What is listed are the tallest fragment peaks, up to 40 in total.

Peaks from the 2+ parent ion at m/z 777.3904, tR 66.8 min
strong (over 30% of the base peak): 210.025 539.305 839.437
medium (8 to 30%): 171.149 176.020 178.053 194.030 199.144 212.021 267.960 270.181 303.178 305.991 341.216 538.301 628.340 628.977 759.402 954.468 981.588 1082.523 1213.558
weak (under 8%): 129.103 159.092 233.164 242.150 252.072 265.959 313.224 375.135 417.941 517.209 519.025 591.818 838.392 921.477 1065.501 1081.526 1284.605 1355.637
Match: VVAAMQDPNPEVAGR (confident, 99%)
Modified residues: none
Elemental formula: C65H108N20O22S
Monoisotopic mass: 1552.7668 Da
Share of listed intensity explained: 39%
Cleavages seen: 8 of 14
Measured neutral mass: 1552.766 Da
Peak identities:
| m/z | ion |
|---|---|
| 303.18 | y3 |
| 628.34 | y6 |
| 839.44 | y8 |
| 954.47 | y9 |
| 1082.52 | y10 |
| 1213.56 | y11 |
| 1284.61 | y12 |
| 1355.64 | y13 |
| 199.14 | b2 |
| 270.18 | b3 |
| 341.22 | b4 |
| 1065.50 | y10-17 |
| 171.15 | a2 |
| 313.22 | a4 |
| 242.15 | int. VAA |
| 375.14 | int. MQD |

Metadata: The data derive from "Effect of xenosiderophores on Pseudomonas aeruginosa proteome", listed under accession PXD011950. Organism(s): Pseudomonas aeruginosa PAO1. Sample conditions: strain: PAO1; material: cell lysate; medium: iron-starvation medium. Cleavage enzyme: trypsin. The data come from Q Exactive.